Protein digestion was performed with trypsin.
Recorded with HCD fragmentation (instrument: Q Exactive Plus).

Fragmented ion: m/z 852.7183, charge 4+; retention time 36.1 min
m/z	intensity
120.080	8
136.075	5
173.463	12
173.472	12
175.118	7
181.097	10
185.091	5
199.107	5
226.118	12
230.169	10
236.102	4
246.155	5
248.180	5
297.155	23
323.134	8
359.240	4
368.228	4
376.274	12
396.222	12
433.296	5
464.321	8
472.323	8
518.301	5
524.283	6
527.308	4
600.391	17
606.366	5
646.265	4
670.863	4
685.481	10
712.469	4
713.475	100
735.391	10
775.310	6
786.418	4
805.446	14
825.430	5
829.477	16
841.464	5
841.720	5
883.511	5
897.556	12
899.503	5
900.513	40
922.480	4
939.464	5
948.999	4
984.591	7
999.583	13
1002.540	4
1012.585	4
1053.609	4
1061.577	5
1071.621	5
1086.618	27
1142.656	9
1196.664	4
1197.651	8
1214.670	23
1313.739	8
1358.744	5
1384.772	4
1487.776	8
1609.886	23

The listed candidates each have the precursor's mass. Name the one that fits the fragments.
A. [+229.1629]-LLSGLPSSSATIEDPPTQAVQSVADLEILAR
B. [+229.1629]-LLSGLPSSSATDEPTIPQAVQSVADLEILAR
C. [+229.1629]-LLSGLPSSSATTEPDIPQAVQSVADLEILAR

[+229.1629]-LLSGLPSSSATDEPTIPQAVQSVADLEILAR, choice B. Tally of matched b and y ions: 17 for A, 21 for B and 19 for C.

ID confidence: 99%
What each peak is:
175.118,y1
246.155,y2
359.240,y3
472.323,y4
829.477,y7
900.513,y8
999.583,y9
1086.618,y10
1214.670,y11
1313.739,y12
1384.772,y13
1609.886,y15
805.446,y15^2
600.391,b4
713.475,b5
897.556,b7
984.591,b8
1071.621,b9
1142.656,b10
1358.744,b12
1487.776,b13
1196.664,y11-18
1197.651,y11-17
1053.609,b9-18
685.481,a5
181.097,internal PT-18
185.091,internal PS
199.107,internal PT
226.118,internal PQ
297.155,internal PQA
396.222,internal PQAV
524.283,internal PQAVQ
230.169,whole tag